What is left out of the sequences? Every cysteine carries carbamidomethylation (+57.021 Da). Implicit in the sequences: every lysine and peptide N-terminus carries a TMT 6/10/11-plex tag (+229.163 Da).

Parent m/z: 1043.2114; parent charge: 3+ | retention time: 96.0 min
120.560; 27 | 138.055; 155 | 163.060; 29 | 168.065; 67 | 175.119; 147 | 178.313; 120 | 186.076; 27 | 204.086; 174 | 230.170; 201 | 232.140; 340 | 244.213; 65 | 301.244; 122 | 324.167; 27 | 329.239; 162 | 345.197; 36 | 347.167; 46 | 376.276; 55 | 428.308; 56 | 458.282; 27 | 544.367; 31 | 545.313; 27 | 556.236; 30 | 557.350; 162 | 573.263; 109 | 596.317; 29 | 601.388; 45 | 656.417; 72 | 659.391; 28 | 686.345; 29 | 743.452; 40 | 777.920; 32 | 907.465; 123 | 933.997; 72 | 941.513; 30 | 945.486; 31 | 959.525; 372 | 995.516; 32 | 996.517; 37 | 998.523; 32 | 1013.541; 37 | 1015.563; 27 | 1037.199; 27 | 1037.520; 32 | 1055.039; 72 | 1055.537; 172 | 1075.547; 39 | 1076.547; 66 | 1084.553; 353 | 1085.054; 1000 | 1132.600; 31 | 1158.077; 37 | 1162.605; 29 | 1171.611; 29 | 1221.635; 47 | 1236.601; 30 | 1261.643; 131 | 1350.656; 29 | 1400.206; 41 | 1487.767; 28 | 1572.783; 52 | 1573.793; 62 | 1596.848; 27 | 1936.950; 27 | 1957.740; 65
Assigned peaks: 175.12 [y1], 232.14 [y2], 347.17 [y3], 573.26 [y5], 686.35 [y6], 1132.60 [y10], 1261.64 [y11], 1572.78 [y14], 1084.55 [y20^2], 329.24 [b1], 428.31 [b2], 557.35 [b3], 656.42 [b4], 743.45 [b5], 959.53 [b7], 777.92 [b13^2], 1171.61 [b20^2], 556.24 [y5-NH3], 1075.55 [y20-H2O^2], 941.51 [b7-H2O], 1162.61 [b20-H2O^2], 301.24 [a1], 1037.20 [parent-NH3^3], 596.32 [int(PSAPSR)], 230.17 [cleaved tag], 1085.05 [y20^2 isotope], 1573.79 [y14 isotope]
First choice: VVEVSTDPSAPSRPVDELFSVIPEDGR picked at isotope +1 (60%)

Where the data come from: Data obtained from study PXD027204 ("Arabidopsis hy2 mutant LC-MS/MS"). Source organism: Arabidopsis thaliana. Experimental condition: strain: Col-4; material: seedlings; genotype: wild type; medium: half-strength Murashige and Skoog, 1% sucrose, agar; fraction: 5. Digestion enzyme: trypsin. Note that the data were acquired on Orbitrap Fusion Lumos with HCD fragmentation.